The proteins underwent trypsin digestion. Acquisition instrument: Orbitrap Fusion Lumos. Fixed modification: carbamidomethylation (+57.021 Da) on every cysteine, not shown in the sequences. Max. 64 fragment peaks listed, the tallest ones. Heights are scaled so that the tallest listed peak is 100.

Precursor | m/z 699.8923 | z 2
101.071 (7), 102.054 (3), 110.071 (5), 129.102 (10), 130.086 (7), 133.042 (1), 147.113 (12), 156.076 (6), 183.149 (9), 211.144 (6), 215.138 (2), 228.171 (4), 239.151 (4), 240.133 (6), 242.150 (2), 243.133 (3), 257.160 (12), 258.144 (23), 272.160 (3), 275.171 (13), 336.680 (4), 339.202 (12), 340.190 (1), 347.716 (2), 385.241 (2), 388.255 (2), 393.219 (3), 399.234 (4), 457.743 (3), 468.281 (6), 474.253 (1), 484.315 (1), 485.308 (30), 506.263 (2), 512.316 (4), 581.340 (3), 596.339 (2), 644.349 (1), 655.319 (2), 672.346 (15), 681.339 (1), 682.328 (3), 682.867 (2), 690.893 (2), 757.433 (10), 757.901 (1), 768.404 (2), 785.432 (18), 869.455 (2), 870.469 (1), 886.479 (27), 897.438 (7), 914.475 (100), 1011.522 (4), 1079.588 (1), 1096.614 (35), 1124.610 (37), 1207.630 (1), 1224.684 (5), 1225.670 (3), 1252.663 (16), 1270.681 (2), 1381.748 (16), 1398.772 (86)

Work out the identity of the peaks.
y1 at 147.113 | y2 at 275.171 | y3 at 388.255 | y4 at 485.308 | b3 at 399.234 | b4 at 512.316 | b5 at 672.346 | b5(2+) at 336.680 | b6 at 785.432 | b6(2+) at 393.219 | b7 at 914.475 | b7(2+) at 457.743 | b8 at 1011.522 | b8(2+) at 506.263 | b9 at 1124.610 | b10 at 1252.663 | y1-H2O at 129.102 | y1-NH3 at 130.086 | y2-H2O at 257.160 | y2-NH3 at 258.144 | y4-NH3 at 468.281 | y5-H2O at 596.339 | y7-H2O at 869.455 | b5-NH3 at 655.319 | b6-NH3 at 768.404 | a5 at 644.349 | a6 at 757.433 | a7 at 886.479 | a9 at 1096.614 | precursor at 1398.772 | int PL-CO at 183.149 | int PL at 211.144 | int IE-CO at 215.138 | int LQ at 242.150 | int IE at 243.133 | int PLQ at 339.202 | imm. Q at 101.071 | imm. E at 102.054 | imm. C(cam) at 133.042

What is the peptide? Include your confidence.
RIEICLEPLQK
ID confidence: very high, 99%

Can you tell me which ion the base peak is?
The identity of the m/z 914.475 peak is b7: the first 7 residues (RIEICLE), charge 1+.

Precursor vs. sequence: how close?
The theoretical value, m/z 699.8923, yields a relative error of 0.0 ppm.